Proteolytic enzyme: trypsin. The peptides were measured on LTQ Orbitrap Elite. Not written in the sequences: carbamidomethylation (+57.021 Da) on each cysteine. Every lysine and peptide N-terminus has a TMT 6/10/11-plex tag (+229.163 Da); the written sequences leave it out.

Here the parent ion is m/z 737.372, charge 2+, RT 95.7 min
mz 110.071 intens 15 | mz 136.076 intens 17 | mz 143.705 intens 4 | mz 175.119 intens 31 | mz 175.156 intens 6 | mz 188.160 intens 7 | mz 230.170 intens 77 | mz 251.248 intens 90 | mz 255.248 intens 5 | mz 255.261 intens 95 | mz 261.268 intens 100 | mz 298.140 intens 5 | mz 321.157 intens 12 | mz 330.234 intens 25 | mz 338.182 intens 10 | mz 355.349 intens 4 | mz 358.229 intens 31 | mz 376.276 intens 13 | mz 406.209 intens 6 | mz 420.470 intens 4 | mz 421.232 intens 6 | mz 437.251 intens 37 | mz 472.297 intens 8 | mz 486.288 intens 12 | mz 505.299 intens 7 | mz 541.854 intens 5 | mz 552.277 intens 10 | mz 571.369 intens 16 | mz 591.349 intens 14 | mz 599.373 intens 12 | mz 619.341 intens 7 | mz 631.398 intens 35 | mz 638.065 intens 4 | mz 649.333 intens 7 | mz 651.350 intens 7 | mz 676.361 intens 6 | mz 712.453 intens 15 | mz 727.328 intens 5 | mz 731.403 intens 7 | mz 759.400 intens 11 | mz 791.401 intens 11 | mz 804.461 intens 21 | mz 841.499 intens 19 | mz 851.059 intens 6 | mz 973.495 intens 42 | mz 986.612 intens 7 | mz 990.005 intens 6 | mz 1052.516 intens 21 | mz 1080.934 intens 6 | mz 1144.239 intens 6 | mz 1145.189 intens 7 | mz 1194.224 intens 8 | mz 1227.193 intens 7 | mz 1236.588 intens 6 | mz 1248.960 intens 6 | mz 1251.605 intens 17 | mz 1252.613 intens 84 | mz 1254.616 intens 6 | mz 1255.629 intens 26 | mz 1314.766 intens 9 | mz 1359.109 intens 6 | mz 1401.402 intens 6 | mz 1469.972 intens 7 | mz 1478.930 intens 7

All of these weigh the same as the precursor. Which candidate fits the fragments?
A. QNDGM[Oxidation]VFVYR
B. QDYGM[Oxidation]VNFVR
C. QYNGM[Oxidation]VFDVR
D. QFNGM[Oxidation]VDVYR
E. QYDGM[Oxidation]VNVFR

QFNGM[Oxidation]VDVYR, option D. The b and y ion matches total 4 for A, 2 for B, 2 for C, 9 for D and 2 for E.

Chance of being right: 0.99
Ion assignments: 136.076 imm Y, 175.119 y1, 230.170 whole tag, 321.157 y2-NH3, 330.234 a1, 338.182 y2, 358.229 b1, 437.251 y3, 505.299 b2, 552.277 y4, 591.349 a3, 619.341 b3, 651.350 y5, 676.361 b4, 759.400 b5-CH4SO, 791.401 y7-CH4SO, 973.495 b7-CH4SO, 1052.516 y9-CH4SO